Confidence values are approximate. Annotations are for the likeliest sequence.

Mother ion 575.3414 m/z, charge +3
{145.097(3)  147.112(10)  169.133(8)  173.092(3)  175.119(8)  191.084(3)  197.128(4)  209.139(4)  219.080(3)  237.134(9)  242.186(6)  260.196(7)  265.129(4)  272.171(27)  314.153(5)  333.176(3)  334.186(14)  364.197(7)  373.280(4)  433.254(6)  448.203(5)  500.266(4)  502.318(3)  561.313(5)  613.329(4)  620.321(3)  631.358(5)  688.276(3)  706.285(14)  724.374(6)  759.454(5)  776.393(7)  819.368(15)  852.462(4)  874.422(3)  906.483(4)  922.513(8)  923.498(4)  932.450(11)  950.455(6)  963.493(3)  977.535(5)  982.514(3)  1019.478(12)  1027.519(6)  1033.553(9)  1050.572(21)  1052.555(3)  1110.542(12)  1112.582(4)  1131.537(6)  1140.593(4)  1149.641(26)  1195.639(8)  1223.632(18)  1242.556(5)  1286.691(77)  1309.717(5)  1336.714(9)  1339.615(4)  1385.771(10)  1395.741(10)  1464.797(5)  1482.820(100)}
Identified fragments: 1482.820 is y12, 1286.691 is y10, 1149.641 is y9, 1050.572 is y8, 334.186 is internal-PVH, 147.112 is y1, 1385.771 is y11, 237.134 is internal-VH, 1033.553 is y8-NH3, 922.513 is y7, 169.133 is internal-PV-CO, 260.196 is y2, 433.254 is internal-PVHV, 724.374 is internal-PVHVQY, 242.186 is b2, 561.313 is internal-PVHVQ, 631.358 is y5, 759.454 is y6, 1464.797 is b12, 209.139 is internal-VH-CO, 500.266 is internal-KEEL, 197.128 is internal-PV, 373.280 is y3, 502.318 is y4
Candidate: LKPVHVQYKEELLK, probability 99%
Chemical formula: C81H134N20O21
Calculated monoisotopic mass: 1723.0032 Da
Error: -0.5 ppm
Explained intensity: 57%
Precursor neutral mass: 1723.002 Da
Order not shown by the fragments: L1-K2
Likely co-fragmented peptide: MSLIEEDGEK (2+, m/z 575.77): 219.080 is b2, 333.176 is y3, 448.203 is y4, 706.285 is y6, 819.368 is y7, 932.450 is y8, 1019.478 is y9

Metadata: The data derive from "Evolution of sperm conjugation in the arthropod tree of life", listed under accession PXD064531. Experimental condition: organism: Cuerna striata; material: spermatostyles (pooled from several males); extract: SDS-PAGE gel slice, in-gel tryptic digest; fraction: gel slice 2. Proteolysis: trypsin. Spectra from Orbitrap Fusion Lumos.